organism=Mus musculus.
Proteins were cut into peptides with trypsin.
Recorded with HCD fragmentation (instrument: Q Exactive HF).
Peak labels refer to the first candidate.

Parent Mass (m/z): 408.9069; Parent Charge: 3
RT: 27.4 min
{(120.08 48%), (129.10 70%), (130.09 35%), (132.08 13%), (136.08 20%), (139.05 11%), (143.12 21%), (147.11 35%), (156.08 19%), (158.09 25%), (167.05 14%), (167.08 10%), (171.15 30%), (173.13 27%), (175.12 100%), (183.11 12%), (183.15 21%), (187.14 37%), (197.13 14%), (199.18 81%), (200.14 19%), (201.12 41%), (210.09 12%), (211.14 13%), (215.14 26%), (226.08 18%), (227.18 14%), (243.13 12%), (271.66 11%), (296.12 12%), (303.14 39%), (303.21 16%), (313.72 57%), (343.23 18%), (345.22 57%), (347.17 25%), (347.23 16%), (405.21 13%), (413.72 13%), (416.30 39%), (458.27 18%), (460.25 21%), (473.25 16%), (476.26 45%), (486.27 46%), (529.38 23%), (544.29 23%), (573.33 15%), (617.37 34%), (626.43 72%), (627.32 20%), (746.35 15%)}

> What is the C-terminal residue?
R (arginine).

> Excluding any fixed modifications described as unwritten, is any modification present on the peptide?
No reportable modification.

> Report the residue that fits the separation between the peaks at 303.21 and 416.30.
The distance between the peaks is 113.09, which fits the residue mass of leucine or isoleucine (L/I), 113.08.

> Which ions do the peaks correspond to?
175.12	y1 +R
303.21	y2 +K
416.30	y3 +L
529.38	y4 +I
626.43	y5 +P
313.72	y5^2
158.09	y1-NH3
200.14	y3-NH3^2
226.08	b2-NH3

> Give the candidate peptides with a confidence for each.
1. NQENLPILKR - 99%